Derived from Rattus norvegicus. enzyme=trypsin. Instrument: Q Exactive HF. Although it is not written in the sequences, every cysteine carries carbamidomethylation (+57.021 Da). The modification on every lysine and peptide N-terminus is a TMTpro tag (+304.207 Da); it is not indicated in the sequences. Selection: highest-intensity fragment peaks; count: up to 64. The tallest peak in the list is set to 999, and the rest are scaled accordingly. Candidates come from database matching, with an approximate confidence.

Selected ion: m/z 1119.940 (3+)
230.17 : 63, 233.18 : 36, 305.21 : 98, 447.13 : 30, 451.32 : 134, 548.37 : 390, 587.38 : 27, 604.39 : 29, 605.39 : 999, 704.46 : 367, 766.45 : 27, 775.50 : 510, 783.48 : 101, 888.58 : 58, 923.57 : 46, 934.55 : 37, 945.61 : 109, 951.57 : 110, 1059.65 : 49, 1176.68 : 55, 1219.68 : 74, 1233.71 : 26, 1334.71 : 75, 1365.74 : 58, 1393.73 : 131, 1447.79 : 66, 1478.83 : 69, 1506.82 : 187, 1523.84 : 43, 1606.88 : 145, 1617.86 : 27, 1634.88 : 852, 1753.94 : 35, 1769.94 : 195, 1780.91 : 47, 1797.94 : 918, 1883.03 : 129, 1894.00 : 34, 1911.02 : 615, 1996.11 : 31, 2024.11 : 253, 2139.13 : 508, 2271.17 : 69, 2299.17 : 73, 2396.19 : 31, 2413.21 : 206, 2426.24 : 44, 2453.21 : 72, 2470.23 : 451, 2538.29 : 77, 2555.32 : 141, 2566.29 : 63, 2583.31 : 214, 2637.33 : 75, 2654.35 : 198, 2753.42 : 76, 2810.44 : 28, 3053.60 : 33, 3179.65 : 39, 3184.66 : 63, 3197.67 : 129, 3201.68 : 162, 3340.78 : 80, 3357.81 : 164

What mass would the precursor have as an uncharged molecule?
By the relation M = (m/z − 1.00728) × 3, M is 3356.798 Da.

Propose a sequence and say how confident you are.
#1 PPQRPAPQGCLQYILDCNGIAVGPK (0.99)

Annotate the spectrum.
  605.39 y3
  1797.94 b13
  1634.88 b12
  1911.02 b14
  775.50 y5
  2139.13 b16
  2470.23 b19
  548.37 y2
  704.46 y4
  2024.11 b15
  2583.31 b20
  2413.21 b18
  2654.35 b21
  1769.94 a13
  1506.82 b11
  3357.81 prec
  1606.88 a12
  2555.32 a20
  451.32 y1
  1393.73 b10
  1883.03 a14
  951.57 b6
  945.61 y7
  783.48 b4
  305.21 cleaved tag
  2753.42 b22
  1334.71 y10
  2637.33 b21-NH3
  1219.68 y9
  2299.17 b17
  2453.21 b19-NH3
  1478.83 a11
  2271.17 a17
  1447.79 y11
  2566.29 b20-NH3
  888.58 y6
  1365.74 a10
  1176.68 b8
  1059.65 y8
  1780.91 b13-NH3
  923.57 a6
  934.55 b6-NH3
  1894.00 b14-NH3
  2396.19 b18-NH3
  1996.11 a15
  447.13 int DCNG
  2810.44 b23
  587.38 y3-H2O
  1617.86 b12-NH3
  766.45 b4-NH3
  1233.71 b9

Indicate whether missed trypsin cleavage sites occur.
The peptide contains none.